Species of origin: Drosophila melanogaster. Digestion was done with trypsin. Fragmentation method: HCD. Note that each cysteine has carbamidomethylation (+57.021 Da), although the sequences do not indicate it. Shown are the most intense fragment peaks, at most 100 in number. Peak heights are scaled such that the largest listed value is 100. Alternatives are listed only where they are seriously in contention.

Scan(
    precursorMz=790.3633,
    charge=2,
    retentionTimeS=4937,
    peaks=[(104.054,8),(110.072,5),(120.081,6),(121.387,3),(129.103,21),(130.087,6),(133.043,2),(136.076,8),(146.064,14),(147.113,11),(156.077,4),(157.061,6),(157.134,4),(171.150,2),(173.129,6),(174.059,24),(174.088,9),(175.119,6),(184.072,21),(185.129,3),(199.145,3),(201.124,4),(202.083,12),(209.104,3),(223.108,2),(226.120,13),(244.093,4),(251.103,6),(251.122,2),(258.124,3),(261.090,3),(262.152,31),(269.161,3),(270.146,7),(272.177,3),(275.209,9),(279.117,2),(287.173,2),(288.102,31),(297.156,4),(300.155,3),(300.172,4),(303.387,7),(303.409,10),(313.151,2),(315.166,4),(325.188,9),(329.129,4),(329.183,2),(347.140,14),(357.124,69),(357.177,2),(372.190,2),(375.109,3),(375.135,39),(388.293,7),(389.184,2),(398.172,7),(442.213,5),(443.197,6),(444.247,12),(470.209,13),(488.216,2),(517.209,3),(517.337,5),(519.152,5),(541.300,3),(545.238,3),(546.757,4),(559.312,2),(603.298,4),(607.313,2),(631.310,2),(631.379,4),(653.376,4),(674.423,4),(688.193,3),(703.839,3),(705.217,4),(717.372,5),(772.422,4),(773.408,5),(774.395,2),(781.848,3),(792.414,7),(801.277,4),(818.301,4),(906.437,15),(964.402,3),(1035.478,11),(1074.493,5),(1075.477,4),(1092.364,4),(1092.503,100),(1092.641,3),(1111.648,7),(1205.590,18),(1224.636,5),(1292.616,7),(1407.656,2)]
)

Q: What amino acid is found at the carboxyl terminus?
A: That is lysine (K).

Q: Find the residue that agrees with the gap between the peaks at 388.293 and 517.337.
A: Here the gap is 129.044, a match for glutamate (E) with its residue mass of 129.043.

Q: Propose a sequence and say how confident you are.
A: {"[Acetyl]-MNSIGEDCNELKK": "99%"}

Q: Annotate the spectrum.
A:
imm(M): 104.054
y(1)-H2O: 129.103
y(1)-NH3: 130.087
imm(C(cam)): 133.043
a(1): 146.064
y(1): 147.113
SI-CO internal: 173.129
b(1): 174.059
NS-CO internal: 174.088
NS-H2O internal: 184.072
SI internal: 201.124
NS internal: 202.083
NE internal: 244.093
y(2): 275.209
b(2): 288.102
NSI-H2O internal: 297.156
IGE internal: 300.155
NSI internal: 315.166
a(3): 347.140
b(3)-H2O: 357.124
NEL internal: 357.177
NSIG internal: 372.190
b(3): 375.135
y(3): 388.293
b(4)-H2O: 470.209
b(4): 488.216
CNEL internal: 517.209
y(4): 517.337
EDCN internal: 519.152
b(5): 545.238
y(9)++: 546.757
y(10)++: 603.298
y(5): 631.379
y(12)++: 703.839
precursor-NH3++: 781.848
y(7): 906.437
y(8): 1035.478
y(9)-H2O: 1074.493
y(9)-NH3: 1075.477
y(9): 1092.503
y(10): 1205.590
y(11): 1292.616

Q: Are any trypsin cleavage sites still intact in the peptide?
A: The peptide has 1, after K12.

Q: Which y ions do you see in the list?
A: y1, y2, y3, y4, y5, y7, y8, y9, y10, y11 and y12.